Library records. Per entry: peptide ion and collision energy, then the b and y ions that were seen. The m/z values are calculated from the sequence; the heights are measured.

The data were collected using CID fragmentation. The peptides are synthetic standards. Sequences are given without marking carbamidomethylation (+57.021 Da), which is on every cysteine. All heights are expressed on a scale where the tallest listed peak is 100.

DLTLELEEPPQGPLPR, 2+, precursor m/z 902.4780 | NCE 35
1629.837/1 "b15"
1575.838/1 "y14"
1532.784/4 "b14"
1474.790/1 "y13"
1419.700/1 "b13"
1361.706/2 "y12"
1322.647/2 "b12"
1265.626/6 "b11"
1232.663/5 "y11"
1137.567/1 "b10"
1119.579/10 "y10"
1040.515/2 "b9"
990.537/17 "y9"
943.462/43 "b8"
861.494/100 "y8"
814.419/12 "b7"
788.422/1 "y14^2"
764.441/3 "y7"
737.899/1 "y13^2"
685.377/5 "b6"
681.357/1 "y12^2"
667.389/3 "y6"
616.835/1 "y11^2"
572.293/3 "b5"
560.293/1 "y10^2"
539.330/8 "y5"
482.309/1 "y4"
443.250/1 "b4"
431.251/1 "y8^2"
385.256/1 "y3"
330.166/1 "b3"
272.172/1 "y2"

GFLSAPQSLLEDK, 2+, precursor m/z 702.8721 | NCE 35
1258.631/1 "b12"
1200.647/3 "y11"
1143.604/4 "b11"
1087.563/33 "y10"
1014.562/5 "b10"
1000.531/18 "y9"
929.494/100 "y8"
901.478/5 "b9"
832.441/1 "y7"
788.394/1 "b8"
674.361/1 "y12^2"
617.350/2 "y5"
600.827/24 "y11^2"
573.303/1 "b6"
544.285/1 "y10^2"
504.266/9 "y4"
500.769/1 "y9^2"
476.250/17 "b5"
465.251/2 "y8^2"
405.213/5 "b4"
391.182/4 "y3"
318.181/6 "b3"
262.140/2 "y2"
205.097/1 "b2"

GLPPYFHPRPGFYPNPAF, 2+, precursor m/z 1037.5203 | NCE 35
1903.928/1 "y16"
1806.875/2 "y15"
1740.865/1 "b15"
1709.822/1 "y14"
1546.759/2 "y13"
1529.769/2 "b13"
1399.691/6 "y12"
1366.705/1 "b12"
1262.632/12 "y11"
1219.637/1 "b11"
1165.579/1 "y10"
1162.616/1 "b10"
1065.563/2 "b9"
1009.478/11 "y9"
1009.010/4 "y17^2"
954.981/7 "b17^2"
952.468/100 "y16^2"
919.462/1 "b16^2"
912.425/1 "y8"
909.462/2 "b8"
903.941/2 "y15^2"
870.936/5 "b15^2"
855.415/2 "y14^2"
855.404/2 "y7"
812.409/6 "b7"
773.883/1 "y13^2"
765.388/1 "b13^2"
708.335/2 "y6"
700.349/1 "y12^2"
675.350/2 "b6"
610.322/1 "b11^2"
583.293/1 "y10^2"
545.272/1 "y5"
533.285/1 "b9^2"
528.282/1 "b5"
448.219/1 "y4"
334.176/1 "y3"

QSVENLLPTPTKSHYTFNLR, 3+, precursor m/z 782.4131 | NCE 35
1902.023/1 "y16"
1674.896/1 "y14"
1561.812/1 "y13"
1464.759/1 "y12"
1395.748/1 "b13"
1363.712/4 "y11"
1308.716/1 "b12"
1266.659/1 "y10"
1180.621/1 "b11"
1165.611/3 "y9"
1109.087/4 "y19^2"
1086.060/5 "b19^2"
1079.573/1 "b10"
1037.516/27 "y8"
1029.518/2 "b18^2"
1016.037/35 "y17^2"
982.520/2 "b9"
972.497/2 "b17^2"
951.515/48 "y16^2"
950.484/15 "y7"
898.963/2 "b16^2"
881.473/1 "b8"
848.439/3 "b15^2"
837.952/100 "y14^2"
813.425/24 "y6"
784.420/1 "b7"
781.410/1 "y13^2"
732.883/8 "y12^2"
698.378/4 "b13^2"
682.359/73 "y11^2"
671.336/4 "b6"
650.362/16 "y5"
633.833/3 "y10^2"
583.309/6 "y9^2"
558.252/2 "b5"
549.314/5 "y4"
519.262/8 "y8^2"
475.746/4 "y7^2"
444.209/2 "b4"
407.216/1 "y6^2"
402.246/2 "y3"
315.166/1 "b3"
288.203/1 "y2"
275.161/1 "y4^2"

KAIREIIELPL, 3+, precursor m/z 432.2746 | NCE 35
953.578/1 "b8"
826.492/1 "y7"
824.535/1 "b7"
711.451/1 "b6"
697.449/1 "y6"
598.367/1 "b5"
584.365/1 "y5"
582.361/21 "b10^2"
548.342/1 "y9^2"
533.835/100 "b9^2"
477.293/7 "b8^2"
471.281/1 "y4"
469.325/1 "b4"
412.771/1 "b7^2"
356.229/1 "b6^2"
342.239/1 "y3"
313.223/1 "b3"
229.155/25 "y2"
132.102/1 "y1"

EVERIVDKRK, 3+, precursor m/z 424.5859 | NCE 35
841.441/9 "b7"
758.488/1 "y6"
726.414/1 "b6"
645.404/3 "y5"
627.346/5 "b5"
571.854/17 "y9^2"
563.322/100 "b9^2"
546.336/26 "y4"
522.320/49 "y8^2"
514.262/5 "b4"
485.272/72 "b8^2"
457.798/14 "y7^2"
431.309/10 "y3"
363.711/8 "b6^2"
358.161/2 "b3"
323.206/2 "y5^2"
303.214/16 "y2"
273.672/4 "y4^2"
229.118/4 "b2"
216.158/43 "y3^2"
147.113/12 "y1"

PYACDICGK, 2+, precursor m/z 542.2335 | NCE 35
986.407/20 "y8"
937.354/3 "b8"
880.333/5 "b7"
823.344/100 "y7"
752.307/27 "y6"
720.302/4 "b6"
607.218/17 "b5"
592.276/8 "y5"
493.707/4 "y8^2"
492.191/5 "b4"
477.249/22 "y4"
412.175/1 "y7^2"
364.165/8 "y3"
332.160/11 "b3"
261.123/22 "b2"
204.134/3 "y2"

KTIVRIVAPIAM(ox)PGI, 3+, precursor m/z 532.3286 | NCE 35
1162.767/1 "b11"
1091.730/1 "b10"
884.491/1 "y9"
881.593/1 "b8"
810.556/1 "b7"
785.423/1 "y8"
732.442/12 "b14^2"
714.385/1 "y7"
711.488/1 "b6"
703.931/1 "b13^2"
683.418/1 "y13^2"
655.405/100 "b12^2"
617.333/1 "y6"
581.887/4 "b11^2"
577.342/1 "y11^2"
546.369/3 "b10^2"
504.249/1 "y5"
442.302/1 "b4"
441.300/1 "b8^2"
433.212/2 "y4"
405.782/1 "b7^2"
356.247/1 "b6^2"
343.234/1 "b3"
299.705/1 "b5^2"
286.176/33 "y3"
230.150/1 "b2"
189.123/1 "y2"
172.121/1 "b3^2"